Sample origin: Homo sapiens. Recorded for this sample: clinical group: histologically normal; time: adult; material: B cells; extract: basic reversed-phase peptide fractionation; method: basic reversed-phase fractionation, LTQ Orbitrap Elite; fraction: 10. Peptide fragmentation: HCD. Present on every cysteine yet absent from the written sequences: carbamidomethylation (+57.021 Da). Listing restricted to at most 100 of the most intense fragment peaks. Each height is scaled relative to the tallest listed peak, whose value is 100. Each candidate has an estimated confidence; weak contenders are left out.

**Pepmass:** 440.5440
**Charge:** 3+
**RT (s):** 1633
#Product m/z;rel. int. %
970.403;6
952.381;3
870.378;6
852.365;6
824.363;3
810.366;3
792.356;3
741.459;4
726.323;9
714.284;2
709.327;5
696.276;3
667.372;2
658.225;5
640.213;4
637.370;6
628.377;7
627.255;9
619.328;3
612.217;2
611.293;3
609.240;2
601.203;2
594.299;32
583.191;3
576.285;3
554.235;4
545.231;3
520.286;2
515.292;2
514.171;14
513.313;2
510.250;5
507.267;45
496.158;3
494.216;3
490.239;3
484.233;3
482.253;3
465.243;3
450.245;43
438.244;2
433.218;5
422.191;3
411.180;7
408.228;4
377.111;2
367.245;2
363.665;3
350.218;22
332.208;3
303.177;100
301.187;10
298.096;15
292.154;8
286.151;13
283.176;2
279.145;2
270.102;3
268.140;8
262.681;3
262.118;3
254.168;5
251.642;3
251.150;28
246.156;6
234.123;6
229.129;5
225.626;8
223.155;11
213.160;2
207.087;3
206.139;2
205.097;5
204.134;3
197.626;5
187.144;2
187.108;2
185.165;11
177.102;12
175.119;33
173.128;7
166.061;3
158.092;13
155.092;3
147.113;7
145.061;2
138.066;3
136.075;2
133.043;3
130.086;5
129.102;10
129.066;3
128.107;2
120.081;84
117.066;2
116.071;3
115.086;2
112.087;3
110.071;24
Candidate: VLHCTDSGFGAR
Probability: 0.99
Modified residues: only the fixed ones; Calculated mass: 1318.6088 Da; Precursor error: +1.0 ppm; Explained intensity: 75%; Cleavages seen: 10 of 11; Protein: Large proline-rich protein BAG6 (BAG6, P46379); Measured neutral mass: 1318.610 Da; Stretches of unproven order: V1-L2
Identified fragments:
- Imm-H, 110.071
- Imm-R-17, 112.087
- internal-SG-28, 117.066
- Imm-F, 120.081
- internal-GA, 129.066
- Imm-C(cam), 133.043
- internal-SG, 145.061
- y1-17, 158.092
- y1, 175.119
- internal-GF-28, 177.102
- a2, 185.165
- internal-GF, 205.097
- b2, 213.160
- internal-LH-28, 223.155
- y4^2, 225.626
- y2-17, 229.129
- y2, 246.156
- internal-LH, 251.150
- internal-GFG, 262.118
- internal-HC-28, 270.102
- y3-17, 286.151
- internal-HC, 298.096
- y3, 303.177
- b3-18, 332.208
- b3, 350.218
- b6^2, 363.665
- internal-CTD, 377.111
- internal-LHC, 411.180
- y4-17, 433.218
- y4, 450.245
- a4, 482.253
- y5-17, 490.239
- y5, 507.267
- b4, 510.250
- internal-HCTD, 514.171
- y10-18^2, 545.231
- y10^2, 554.235
- y6-18, 576.285
- y6, 594.299
- b5, 611.293
- y7, 709.327
- b6, 726.323
- y8-18, 792.356
- y8, 810.366
- b8-18, 852.365
- b8, 870.378
- y9, 970.403